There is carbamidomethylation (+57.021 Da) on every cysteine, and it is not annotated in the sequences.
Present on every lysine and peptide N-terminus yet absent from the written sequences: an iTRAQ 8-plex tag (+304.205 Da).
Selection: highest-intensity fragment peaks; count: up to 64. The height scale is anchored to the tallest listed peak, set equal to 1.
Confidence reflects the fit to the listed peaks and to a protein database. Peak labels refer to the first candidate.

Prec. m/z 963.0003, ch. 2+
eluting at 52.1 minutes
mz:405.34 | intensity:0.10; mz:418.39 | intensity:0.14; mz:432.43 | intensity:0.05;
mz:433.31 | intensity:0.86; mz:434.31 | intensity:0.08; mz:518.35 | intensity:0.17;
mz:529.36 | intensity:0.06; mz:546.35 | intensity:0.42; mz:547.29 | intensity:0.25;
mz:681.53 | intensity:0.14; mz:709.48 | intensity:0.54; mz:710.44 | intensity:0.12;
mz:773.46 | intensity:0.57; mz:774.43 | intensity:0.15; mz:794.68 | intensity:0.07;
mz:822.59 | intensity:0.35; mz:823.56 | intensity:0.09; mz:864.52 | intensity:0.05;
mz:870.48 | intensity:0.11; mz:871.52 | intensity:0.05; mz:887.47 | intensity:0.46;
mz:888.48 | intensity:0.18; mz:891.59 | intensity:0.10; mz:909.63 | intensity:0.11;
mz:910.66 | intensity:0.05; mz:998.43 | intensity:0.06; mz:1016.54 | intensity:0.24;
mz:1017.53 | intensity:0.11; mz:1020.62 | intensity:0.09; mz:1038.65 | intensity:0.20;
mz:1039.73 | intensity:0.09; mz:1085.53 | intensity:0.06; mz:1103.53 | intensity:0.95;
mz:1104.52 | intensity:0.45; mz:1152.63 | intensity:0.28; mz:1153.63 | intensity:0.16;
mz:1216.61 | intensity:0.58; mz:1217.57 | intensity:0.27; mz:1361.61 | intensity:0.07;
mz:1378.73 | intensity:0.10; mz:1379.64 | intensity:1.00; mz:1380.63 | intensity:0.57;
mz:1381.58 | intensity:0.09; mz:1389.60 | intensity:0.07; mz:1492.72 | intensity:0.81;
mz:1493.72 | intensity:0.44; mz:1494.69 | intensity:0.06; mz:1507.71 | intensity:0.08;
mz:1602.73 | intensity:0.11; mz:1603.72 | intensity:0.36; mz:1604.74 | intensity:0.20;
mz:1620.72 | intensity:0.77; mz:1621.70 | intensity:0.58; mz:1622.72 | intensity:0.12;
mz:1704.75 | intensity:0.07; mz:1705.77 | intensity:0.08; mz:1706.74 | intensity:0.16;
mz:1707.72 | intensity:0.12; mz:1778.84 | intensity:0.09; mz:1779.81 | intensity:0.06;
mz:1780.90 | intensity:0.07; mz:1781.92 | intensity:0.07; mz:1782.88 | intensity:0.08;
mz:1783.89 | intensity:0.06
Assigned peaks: 418.39 y4, 547.29 y5 +E, 773.46 y7 +PE, 887.47 y8 +N, 1016.54 y9 +E, 1103.53 y10 +S, 1216.61 y11 +L, 1379.64 y12 +Y, 1492.72 y13 +I, 433.31 b1 +Q, 546.35 b2 +I, 709.48 b3 +Y, 822.59 b4 +L, 909.63 b5 +S, 1038.65 b6 +E, 1152.63 b7 +N, 1378.73 b9 +PE, 1507.71 b10 +E, 870.48 y8-NH3, 998.43 y9-H2O, 1085.53 y10-H2O, 891.59 b5-H2O, 1020.62 b6-H2O, 405.34 a1, 518.35 a2, 794.68 a4, 681.53 a3 or y12-H2O++, 434.31 b1 M+1, 710.44 b3 M+1, 774.43 y7 M+1, 823.56 b4 M+1, 871.52 y8-NH3 M+1, 888.48 y8 M+1, 910.66 b5 M+1, 1017.53 y9 M+1, 1039.73 b6 M+1, 1104.52 y10 M+1, 1153.63 b7 M+1, 1217.57 y11 M+1, 1380.63 y12 M+1, 1493.72 y13 M+1
Suggested sequence: QIYLSENPEETAAR
Reliability: confident
Also possible: nothing close
Modified residues: only the fixed ones
Formula: C76[13C]7H133N22[15N]O29
Precursor error: +0.8 ppm
Intensity explained: 77%
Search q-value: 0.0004
Source protein: Adaptor protein, phosphotyrosine interacting with PH domain and leucine zipper 1 (Appl1, A0ABK0M7T7)
Position in protein: 376-389
Neutral mass: 1923.986 Da

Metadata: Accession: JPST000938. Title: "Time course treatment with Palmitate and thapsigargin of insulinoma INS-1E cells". Source species: Rattus rattus. Sample conditions: material: INS-1E insulinoma cells; strain: INS-1E. The digest was prepared with trypsin. Acquisition: CID on LTQ Orbitrap Velos. Fragments were measured at unit resolution, so match them within 0.5 m/z.